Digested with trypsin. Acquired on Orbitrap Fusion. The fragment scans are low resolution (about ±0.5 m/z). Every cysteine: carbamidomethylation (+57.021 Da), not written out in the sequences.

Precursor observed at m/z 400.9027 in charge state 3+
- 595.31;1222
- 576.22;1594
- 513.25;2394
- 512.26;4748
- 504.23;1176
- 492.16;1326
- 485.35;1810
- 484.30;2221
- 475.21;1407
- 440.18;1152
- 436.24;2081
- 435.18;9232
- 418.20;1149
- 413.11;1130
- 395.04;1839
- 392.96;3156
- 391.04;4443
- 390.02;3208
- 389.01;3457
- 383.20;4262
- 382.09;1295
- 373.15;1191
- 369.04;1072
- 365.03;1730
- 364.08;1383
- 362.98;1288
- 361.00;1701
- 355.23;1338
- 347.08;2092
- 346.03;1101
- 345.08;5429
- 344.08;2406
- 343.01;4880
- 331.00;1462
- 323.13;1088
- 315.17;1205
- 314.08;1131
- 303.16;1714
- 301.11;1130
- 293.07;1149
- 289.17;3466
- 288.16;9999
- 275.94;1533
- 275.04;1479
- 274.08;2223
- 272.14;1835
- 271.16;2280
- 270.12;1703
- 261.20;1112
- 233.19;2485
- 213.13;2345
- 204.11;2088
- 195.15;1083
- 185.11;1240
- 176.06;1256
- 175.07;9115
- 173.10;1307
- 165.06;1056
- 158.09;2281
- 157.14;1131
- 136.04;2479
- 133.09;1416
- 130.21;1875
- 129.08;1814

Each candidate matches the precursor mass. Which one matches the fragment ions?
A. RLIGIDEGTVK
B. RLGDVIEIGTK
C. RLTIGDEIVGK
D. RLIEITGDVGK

D (RLIEITGDVGK).

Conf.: 99%
Ions assigned: 345.08 [y7^2+], 512.26 [b4], 383.20 [b3], 204.11 [y2], 129.08 [a1 or y1-H2O], 303.16 [y3], 270.12 [b2], 576.22 [y6], 475.21 [y5], 418.20 [y4]